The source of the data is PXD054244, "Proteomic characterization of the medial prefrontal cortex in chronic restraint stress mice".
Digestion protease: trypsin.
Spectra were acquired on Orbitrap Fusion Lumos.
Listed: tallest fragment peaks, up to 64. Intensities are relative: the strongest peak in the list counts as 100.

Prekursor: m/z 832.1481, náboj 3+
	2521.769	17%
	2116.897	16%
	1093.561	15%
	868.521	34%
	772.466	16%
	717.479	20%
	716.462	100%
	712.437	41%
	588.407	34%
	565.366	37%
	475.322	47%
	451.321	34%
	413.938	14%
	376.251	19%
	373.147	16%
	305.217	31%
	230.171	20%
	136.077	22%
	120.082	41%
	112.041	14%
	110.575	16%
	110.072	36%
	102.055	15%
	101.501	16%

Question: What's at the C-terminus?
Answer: Lysine, written K.

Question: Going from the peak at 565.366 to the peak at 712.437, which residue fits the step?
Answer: They sit 147.071 apart, and that matches phenylalanine (F) (residue mass 147.068).

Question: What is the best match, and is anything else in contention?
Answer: (tmtpro)-AVLQPSINEEIQGVFNK(tmtpro) [0.99]

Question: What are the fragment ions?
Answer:
102.055 → Imm-E
120.082 → Imm-F
305.217 → tag ion
376.251 → b1
451.321 → y1
475.322 → b2
565.366 → y2
588.407 → b3
712.437 → y3
716.462 → b4
868.521 → y5

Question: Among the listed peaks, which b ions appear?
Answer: b1, b2, b3 and b4.

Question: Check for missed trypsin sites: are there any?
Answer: Missed sites: 0.